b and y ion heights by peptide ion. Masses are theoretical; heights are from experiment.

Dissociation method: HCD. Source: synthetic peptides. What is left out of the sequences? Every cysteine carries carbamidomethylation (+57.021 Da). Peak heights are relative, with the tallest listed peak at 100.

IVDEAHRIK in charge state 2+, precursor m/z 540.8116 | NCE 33
147.113:6 = y1;213.160:17 = b2;260.197:4 = y2;277.182:1 = y4²⁺
312.701:3 = y5²⁺;328.187:9 = b3;377.222:9 = y6²⁺;411.217:6 = b7²⁺
416.298:10 = y3;434.735:24 = y7²⁺;457.229:3 = b4;467.759:2 = b8²⁺
484.270:37 = y8²⁺;553.357:17 = y4;624.394:22 = y5;665.325:2 = b6
753.437:21 = y6;821.426:6 = b7;868.464:100 = y7;934.510:3 = b8
967.532:16 = y8

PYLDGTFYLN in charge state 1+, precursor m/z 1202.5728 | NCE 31
133.061:4 = y1;246.145:12 = y2;261.123:92 = b2;374.207:49 = b3
409.208:2 = y3;489.234:100 = b4;546.256:12 = b5;647.304:19 = b6
794.372:18 = b7;957.435:10 = b8;1070.519:5 = b9

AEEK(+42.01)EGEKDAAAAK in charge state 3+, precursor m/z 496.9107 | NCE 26
147.113:3 = y1;201.087:25 = b2;218.150:2 = y2;289.187:1 = y3
330.130:1 = b3;337.695:1 = y7²⁺;360.224:1 = y4;430.727:6 = y9²⁺
431.261:2 = y5;495.249:6 = y10²⁺;546.288:3 = y6;580.301:20 = y11²⁺
644.823:100 = y12²⁺;674.383:1 = y7;709.344:25 = y13²⁺;860.447:2 = y9
989.490:2 = y10

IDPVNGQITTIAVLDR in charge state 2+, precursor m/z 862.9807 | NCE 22
175.119:3 = y1;229.118:4 = b2;290.146:4 = y2;326.171:9 = b3
403.230:11 = y3;425.239:13 = b4;502.298:6 = y4;539.282:4 = b5
573.336:13 = y5;596.304:2 = b6;686.420:3 = y6;724.362:5 = b7
748.925:100 = y14²⁺;787.467:5 = y7;806.439:7 = y15²⁺;837.446:5 = b8
888.515:21 = y8;938.494:1 = b9;1001.599:12 = y9;1129.658:6 = y10
1152.626:1 = b11;1186.679:10 = y11;1223.663:1 = b12;1300.722:9 = y12
1322.731:2 = b13;1399.790:1 = y13

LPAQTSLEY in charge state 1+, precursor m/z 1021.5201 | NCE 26
211.144:10 = b2;282.181:6 = b3;311.124:3 = y2;410.240:57 = b4
424.208:2 = y3;511.287:49 = b5;598.320:52 = b6;612.288:7 = y5
711.404:57 = b7;740.346:12 = y6;811.383:4 = y7;840.446:100 = b8
908.436:26 = y8

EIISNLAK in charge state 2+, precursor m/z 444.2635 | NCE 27
147.113:5 = y1;218.150:9 = y2;243.134:8 = b2;323.200:18 = y6²⁺
331.234:5 = y3;445.277:12 = y4;532.309:100 = y5;645.393:67 = y6
758.477:1 = y7

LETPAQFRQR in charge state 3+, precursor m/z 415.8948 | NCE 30
175.119:15 = y1;243.134:25 = b2;303.178:3 = y2;367.706:2 = y5²⁺
403.225:10 = y6²⁺;451.751:87 = y7²⁺;502.275:100 = y8²⁺;566.797:57 = y9²⁺

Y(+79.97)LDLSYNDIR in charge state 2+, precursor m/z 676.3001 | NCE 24
175.119:16 = y1;288.203:17 = y2;357.121:64 = b2;403.230:4 = y3
472.148:44 = b3;517.273:18 = y4;585.232:16 = b4;672.264:7 = b5
680.336:38 = y5;767.368:100 = y6;880.452:37 = y7;995.479:75 = y8
1064.397:2 = b8;1177.481:3 = b9

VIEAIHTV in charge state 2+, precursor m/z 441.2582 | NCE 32
110.071:71 = imm. H;118.086:6 = y1;213.160:51 = b2;219.134:9 = y2
342.202:6 = b3;356.193:100 = y3;413.239:5 = b4;469.277:12 = y4
540.314:24 = y5;669.357:69 = y6

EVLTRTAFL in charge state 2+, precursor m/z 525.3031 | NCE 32
132.102:28 = y1;229.118:17 = b2;279.170:24 = y2;342.202:1 = b3
599.351:2 = b5;607.356:13 = y5;700.399:2 = b6;708.404:53 = y6
771.436:18 = b7;821.488:100 = y7;918.504:12 = b8;920.556:3 = y8

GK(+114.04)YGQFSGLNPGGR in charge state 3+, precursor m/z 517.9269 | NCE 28
175.119:2 = y1;193.611:20 = y4²⁺;232.140:1 = y2;250.632:6 = y5²⁺
289.162:8 = y3;300.167:9 = b2;324.659:2 = b5²⁺;379.201:2 = y8²⁺
386.215:100 = y4;398.193:2 = b6²⁺;441.709:3 = b7²⁺;452.735:2 = y9²⁺
463.230:7 = b3;470.220:2 = b8²⁺;500.258:58 = y5;520.251:3 = b4
526.762:1 = b9²⁺;613.342:9 = y6;648.310:17 = b5;670.363:39 = y7
757.395:24 = y8;795.378:8 = b6;882.410:4 = b7;904.464:6 = y9
939.432:16 = b8;1052.516:5 = b9;1166.559:2 = b10